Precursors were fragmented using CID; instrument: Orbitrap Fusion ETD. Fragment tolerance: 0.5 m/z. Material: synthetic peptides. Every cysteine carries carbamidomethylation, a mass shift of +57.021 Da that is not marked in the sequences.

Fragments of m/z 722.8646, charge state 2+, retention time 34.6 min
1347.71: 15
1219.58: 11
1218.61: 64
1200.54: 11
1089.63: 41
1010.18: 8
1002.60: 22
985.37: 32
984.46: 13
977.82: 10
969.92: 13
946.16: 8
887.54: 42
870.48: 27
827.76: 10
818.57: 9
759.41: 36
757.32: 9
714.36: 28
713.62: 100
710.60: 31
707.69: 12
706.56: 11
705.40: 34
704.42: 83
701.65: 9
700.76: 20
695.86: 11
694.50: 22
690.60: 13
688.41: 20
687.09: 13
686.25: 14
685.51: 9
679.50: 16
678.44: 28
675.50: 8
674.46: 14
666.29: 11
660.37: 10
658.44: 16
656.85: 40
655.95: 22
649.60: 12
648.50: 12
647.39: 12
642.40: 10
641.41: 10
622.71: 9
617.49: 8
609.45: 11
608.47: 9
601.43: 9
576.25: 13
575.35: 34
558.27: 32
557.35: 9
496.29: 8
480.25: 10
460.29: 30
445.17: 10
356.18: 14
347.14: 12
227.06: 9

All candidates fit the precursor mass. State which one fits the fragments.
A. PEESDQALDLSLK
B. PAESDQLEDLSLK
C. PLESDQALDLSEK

Which one? A, PEESDQALDLSLK. b and y ions matched: 19 for A, 8 for B and 5 for C.

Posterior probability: 99%
Fragment matches: 227.06 (b2), 347.14 (y3), 356.18 (b3), 460.29 (y4), 557.35 (y5-H2O), 558.27 (b5), 575.35 (y5), 576.25 (y5 iso1), 674.46 (y12++), 686.25 (b6), 688.41 (y6), 713.62 (precursor-H2O++), 757.32 (b7), 759.41 (y7), 870.48 (b8 or y8-NH3), 887.54 (y8), 985.37 (b9), 1002.60 (y9), 1089.63 (y10), 1218.61 (y11), 1219.58 (y11 iso1), 1347.71 (y12)